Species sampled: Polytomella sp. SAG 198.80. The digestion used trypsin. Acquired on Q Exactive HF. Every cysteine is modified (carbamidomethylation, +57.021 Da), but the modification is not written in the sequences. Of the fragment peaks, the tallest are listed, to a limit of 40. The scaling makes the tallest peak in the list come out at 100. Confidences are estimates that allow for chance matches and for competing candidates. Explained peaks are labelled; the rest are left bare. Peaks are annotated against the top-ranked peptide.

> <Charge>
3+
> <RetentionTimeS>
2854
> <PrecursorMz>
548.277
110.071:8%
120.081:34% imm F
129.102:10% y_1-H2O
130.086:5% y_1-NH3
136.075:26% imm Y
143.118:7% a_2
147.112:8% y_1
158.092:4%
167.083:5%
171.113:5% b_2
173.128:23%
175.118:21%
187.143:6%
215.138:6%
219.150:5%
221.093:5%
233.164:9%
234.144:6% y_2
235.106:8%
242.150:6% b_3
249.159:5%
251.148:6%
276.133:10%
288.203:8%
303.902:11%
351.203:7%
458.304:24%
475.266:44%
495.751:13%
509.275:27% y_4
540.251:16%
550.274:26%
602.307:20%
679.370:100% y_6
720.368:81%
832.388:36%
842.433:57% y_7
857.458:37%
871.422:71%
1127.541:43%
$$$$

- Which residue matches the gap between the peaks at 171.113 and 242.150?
  A difference of 71.037 is observed; it matches alanine (A), residue mass 71.037.

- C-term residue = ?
  That is lysine (K).

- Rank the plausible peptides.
  1. VAAEMAEVYGLFQSK, 99%

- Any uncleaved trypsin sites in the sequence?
  No site was missed.

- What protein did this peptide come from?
  Peptidase M1 leukotriene A4 hydrolase/aminopeptidase C-terminal domain-containing protein (PPAR00522_LOCUS21835, A0A7S0VL87, Polytomella parva), residues 24 to 38.